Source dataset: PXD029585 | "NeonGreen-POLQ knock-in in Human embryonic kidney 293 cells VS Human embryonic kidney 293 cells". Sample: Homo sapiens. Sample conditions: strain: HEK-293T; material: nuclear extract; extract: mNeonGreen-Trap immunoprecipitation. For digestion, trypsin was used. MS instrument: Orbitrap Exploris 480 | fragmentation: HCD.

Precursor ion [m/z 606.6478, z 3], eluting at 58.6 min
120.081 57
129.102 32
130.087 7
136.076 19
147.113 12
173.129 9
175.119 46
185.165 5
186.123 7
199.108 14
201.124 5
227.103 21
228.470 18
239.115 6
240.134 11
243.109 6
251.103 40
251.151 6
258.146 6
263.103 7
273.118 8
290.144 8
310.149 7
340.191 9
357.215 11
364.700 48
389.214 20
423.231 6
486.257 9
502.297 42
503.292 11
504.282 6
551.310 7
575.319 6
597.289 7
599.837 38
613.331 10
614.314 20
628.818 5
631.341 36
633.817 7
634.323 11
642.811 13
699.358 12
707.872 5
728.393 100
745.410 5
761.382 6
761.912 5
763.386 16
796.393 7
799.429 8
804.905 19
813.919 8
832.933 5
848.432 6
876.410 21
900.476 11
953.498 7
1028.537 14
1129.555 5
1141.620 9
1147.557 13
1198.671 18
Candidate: DYQNVPGIEKVDDVVK
Assignment confidence: 90%
Mass error: +0.5 ppm
Matched intensity: 19%
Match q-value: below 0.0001
Protein match: Small ribosomal subunit protein uS15m (MRPS15, P82914)
Measured neutral mass: 1816.922 Da
Order not fixed by the main ion series: D1-V5, G7-D13
Peak annotations:
120.081 57 n/a
129.102 32 y(1)-H2O
130.087 7 y(1)-NH3
136.076 19 Imm-Y
147.113 12 y(1)
173.129 9 y(3)++
175.119 46 n/a
185.165 5 n/a
186.123 7 n/a
199.108 14 n/a
201.124 5 n/a
227.103 21 n/a
228.470 18 n/a
239.115 6 n/a
240.134 11 n/a
243.109 6 n/a
251.103 40 a(2)
251.151 6 n/a
258.146 6 n/a
263.103 7 n/a
273.118 8 n/a
290.144 8 n/a
310.149 7 n/a
340.191 9 n/a
357.215 11 n/a
364.700 48 n/a
389.214 20 n/a
423.231 6 n/a
486.257 9 n/a
502.297 42 n/a
503.292 11 n/a
504.282 6 n/a
551.310 7 y(10)++
575.319 6 n/a
597.289 7 n/a
599.837 38 y(11)++
613.331 10 n/a
614.314 20 n/a
628.818 5 n/a
631.341 36 n/a
633.817 7 n/a
634.323 11 n/a
642.811 13 n/a
699.358 12 n/a
707.872 5 n/a
728.393 100 n/a
745.410 5 n/a
761.382 6 n/a
761.912 5 y(14)-NH3++
763.386 16 n/a
796.393 7 n/a
799.429 8 n/a
804.905 19 n/a
813.919 8 n/a
832.933 5 n/a
848.432 6 n/a
876.410 21 n/a
900.476 11 n/a
953.498 7 n/a
1028.537 14 n/a
1129.555 5 n/a
1141.620 9 n/a
1147.557 13 n/a
1198.671 18 y(11)